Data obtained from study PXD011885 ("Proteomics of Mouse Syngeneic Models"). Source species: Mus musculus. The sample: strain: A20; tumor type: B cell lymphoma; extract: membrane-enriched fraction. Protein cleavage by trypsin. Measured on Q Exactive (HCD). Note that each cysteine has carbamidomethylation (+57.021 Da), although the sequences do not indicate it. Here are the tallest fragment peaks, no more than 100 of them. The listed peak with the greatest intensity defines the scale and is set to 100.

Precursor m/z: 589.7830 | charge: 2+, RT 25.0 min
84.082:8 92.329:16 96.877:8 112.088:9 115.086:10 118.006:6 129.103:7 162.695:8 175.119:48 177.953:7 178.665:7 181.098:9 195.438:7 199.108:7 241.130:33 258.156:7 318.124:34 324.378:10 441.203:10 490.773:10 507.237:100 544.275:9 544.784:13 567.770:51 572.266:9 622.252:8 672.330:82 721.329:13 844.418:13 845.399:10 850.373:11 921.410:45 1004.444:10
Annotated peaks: y1 +R at 175.119; y4 +TAC at 507.237; y6 +VD at 721.329; y7 +E at 850.373; y8 +A at 921.410; b2 +TR at 258.156; b6 at 672.330; b8 +TA at 844.418; b9 +C at 1004.444; y2-17 at 318.124; b2-17 at 241.130; b4-17 at 441.203; R-17 immonium at 112.088
Shortlist:
* TRAEVDTACR [99%]
Modified residues: only the fixed ones
Monoisotopic mass: 1177.5510 Da
Share of listed intensity explained: 65%
Bonds covered: 6 of 9
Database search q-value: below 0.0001
Measured neutral mass: 1177.551 Da